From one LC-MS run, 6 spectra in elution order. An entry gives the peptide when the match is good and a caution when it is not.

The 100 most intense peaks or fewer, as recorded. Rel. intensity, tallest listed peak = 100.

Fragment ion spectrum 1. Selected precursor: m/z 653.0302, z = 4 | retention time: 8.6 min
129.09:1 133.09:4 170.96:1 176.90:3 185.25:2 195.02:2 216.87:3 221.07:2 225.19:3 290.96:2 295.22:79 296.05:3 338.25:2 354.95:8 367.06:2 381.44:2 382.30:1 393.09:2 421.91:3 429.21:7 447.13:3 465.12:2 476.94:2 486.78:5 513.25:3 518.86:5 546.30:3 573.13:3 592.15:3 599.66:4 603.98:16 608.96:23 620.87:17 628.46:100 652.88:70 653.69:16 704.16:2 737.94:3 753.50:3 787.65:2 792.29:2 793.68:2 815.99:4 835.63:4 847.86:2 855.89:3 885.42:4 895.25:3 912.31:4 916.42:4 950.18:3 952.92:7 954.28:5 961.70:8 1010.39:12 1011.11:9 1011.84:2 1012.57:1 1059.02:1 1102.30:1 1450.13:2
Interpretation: no reliable match

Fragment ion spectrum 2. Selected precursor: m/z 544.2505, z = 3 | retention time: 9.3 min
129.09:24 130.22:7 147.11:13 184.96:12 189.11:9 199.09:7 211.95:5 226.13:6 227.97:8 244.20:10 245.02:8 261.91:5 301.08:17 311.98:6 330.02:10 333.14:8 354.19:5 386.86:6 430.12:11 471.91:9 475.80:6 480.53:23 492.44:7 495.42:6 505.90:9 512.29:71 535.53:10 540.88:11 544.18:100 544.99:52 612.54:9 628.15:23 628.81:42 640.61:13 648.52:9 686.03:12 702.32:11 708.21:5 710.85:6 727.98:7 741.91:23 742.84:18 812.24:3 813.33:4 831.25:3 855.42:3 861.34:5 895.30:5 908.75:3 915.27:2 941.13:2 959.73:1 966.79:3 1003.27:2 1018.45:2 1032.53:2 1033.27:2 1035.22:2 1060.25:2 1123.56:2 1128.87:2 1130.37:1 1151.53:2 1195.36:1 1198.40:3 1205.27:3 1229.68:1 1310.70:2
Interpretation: no confident match

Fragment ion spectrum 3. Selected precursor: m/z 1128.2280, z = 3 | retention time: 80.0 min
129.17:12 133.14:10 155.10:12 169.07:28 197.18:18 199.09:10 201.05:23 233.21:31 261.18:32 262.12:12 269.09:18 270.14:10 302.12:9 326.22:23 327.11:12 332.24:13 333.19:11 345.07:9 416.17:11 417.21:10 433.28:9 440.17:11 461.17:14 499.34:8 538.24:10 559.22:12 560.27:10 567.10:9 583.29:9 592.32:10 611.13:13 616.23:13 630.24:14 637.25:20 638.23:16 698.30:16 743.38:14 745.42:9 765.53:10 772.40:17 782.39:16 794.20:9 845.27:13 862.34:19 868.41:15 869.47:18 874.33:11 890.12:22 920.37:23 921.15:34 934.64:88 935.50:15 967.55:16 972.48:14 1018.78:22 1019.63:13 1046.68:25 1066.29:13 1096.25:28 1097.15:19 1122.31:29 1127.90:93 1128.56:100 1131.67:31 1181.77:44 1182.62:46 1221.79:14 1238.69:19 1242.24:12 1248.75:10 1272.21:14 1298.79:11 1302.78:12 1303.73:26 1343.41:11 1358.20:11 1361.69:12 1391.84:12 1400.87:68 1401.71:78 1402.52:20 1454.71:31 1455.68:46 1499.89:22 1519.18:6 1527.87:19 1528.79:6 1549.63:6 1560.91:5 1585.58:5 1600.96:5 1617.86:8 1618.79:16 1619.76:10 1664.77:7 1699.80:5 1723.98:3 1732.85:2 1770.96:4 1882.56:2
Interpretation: none found

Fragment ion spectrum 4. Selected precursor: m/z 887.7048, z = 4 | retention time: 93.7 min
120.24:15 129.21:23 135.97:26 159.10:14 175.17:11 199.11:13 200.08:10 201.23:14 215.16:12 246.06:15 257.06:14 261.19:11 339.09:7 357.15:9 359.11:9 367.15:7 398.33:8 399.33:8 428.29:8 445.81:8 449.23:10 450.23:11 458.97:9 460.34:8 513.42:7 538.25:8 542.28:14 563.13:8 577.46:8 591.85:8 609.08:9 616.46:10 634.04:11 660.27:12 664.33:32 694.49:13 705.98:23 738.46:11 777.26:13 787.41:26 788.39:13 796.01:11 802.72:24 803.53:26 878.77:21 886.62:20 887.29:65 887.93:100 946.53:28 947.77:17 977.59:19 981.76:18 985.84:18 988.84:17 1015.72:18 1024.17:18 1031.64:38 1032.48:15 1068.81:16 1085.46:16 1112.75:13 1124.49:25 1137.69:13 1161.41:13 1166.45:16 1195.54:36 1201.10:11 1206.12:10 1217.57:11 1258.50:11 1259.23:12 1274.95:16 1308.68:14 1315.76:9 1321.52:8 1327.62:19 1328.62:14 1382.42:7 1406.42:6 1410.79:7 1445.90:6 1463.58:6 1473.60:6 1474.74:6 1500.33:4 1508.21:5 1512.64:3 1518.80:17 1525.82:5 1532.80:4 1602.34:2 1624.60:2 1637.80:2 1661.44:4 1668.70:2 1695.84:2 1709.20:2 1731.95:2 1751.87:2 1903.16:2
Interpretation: unidentified

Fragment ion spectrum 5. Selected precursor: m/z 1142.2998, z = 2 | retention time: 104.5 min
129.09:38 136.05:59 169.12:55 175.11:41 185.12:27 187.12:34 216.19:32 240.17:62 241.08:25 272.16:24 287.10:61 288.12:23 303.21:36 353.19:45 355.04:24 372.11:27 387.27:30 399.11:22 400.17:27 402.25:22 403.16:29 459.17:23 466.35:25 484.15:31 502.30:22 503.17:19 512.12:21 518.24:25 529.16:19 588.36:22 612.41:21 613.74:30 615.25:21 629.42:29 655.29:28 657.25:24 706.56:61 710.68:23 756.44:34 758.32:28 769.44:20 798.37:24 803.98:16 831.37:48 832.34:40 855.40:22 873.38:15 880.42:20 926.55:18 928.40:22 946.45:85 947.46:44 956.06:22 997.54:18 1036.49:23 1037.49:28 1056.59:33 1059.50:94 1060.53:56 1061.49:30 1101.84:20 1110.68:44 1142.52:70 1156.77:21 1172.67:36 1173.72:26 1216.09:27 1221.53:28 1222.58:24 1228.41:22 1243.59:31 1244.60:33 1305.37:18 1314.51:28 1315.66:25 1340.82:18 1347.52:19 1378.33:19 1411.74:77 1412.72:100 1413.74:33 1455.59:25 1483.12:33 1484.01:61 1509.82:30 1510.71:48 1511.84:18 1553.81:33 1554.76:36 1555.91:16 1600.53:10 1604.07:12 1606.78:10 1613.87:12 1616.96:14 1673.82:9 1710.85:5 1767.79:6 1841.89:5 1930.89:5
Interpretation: none found

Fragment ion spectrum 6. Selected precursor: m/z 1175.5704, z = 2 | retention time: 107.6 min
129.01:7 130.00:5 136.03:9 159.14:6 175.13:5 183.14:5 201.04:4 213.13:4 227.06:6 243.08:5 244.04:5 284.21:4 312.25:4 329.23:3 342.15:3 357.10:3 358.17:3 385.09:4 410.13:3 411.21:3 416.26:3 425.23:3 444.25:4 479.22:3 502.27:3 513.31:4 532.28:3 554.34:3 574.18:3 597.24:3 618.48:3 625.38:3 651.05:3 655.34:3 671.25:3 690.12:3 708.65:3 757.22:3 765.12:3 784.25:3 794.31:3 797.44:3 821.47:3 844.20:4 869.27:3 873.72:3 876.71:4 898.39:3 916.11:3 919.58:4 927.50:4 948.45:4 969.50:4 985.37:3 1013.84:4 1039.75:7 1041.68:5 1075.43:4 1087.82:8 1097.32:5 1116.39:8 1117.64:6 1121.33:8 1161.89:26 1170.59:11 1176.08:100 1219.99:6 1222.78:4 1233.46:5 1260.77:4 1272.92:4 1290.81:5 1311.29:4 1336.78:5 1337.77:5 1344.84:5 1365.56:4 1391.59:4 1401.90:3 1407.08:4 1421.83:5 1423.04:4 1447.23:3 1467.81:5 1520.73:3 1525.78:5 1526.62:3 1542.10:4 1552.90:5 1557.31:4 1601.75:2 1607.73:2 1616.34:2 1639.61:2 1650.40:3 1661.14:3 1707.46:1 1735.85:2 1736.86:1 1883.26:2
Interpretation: no peptide assigned

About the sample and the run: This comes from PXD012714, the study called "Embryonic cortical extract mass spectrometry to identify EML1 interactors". The biological material was derived from Mus musculus. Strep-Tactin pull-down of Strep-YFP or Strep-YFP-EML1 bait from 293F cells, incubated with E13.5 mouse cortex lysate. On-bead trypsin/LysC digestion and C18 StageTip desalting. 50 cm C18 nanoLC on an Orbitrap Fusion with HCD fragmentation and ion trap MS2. The sample: strain: Swiss; material: embryonic cerebral cortex lysate; time: embryonic day 13.5; extract: Strep-Tactin pull-down, on-bead tryptic digest. Proteins were cut into peptides with trypsin. Run on Orbitrap Fusion, fragmented with HCD. Expect fragment mass errors of up to 0.5 m/z.